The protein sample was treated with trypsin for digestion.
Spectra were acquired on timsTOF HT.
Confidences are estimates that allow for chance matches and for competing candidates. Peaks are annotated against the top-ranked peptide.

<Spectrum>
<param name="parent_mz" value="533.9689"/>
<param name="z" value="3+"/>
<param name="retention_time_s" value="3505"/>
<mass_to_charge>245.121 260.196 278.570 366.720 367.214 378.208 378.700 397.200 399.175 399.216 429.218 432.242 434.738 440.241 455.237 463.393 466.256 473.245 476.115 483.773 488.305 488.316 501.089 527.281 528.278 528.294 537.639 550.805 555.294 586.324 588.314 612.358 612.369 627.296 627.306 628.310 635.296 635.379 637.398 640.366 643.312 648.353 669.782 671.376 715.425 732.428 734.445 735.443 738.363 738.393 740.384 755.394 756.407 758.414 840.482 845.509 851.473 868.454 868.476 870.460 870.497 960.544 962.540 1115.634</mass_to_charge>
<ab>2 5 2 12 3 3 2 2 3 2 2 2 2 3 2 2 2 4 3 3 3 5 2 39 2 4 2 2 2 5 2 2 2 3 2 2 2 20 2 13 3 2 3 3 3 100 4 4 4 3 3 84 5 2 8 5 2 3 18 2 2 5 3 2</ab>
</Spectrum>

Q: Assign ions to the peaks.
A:
732.43,y6
755.39,b7
527.28,b5
635.38,y5
868.48,b8
640.37,b6
366.72,y6(2+)
840.48,a8
586.32,PFVEL internal
960.54,y8
260.20,y2
845.51,y7
528.29,p-NH3(3+)
738.36,b7-NH3
488.31,y4
378.21,b7(2+)
627.30,PSDVLD internal
434.74,b8(2+)
612.37,a6

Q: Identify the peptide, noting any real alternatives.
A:
1. KPSDVLDLPFVELK [confident]

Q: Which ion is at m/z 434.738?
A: The signal at m/z 434.738 is annotated b8(2+): the first 8 residues (KPSDVLDL), charge 2+.

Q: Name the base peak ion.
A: That's y6 at m/z 732.428, in other words the last 6 residues (PFVELK), charge 1+.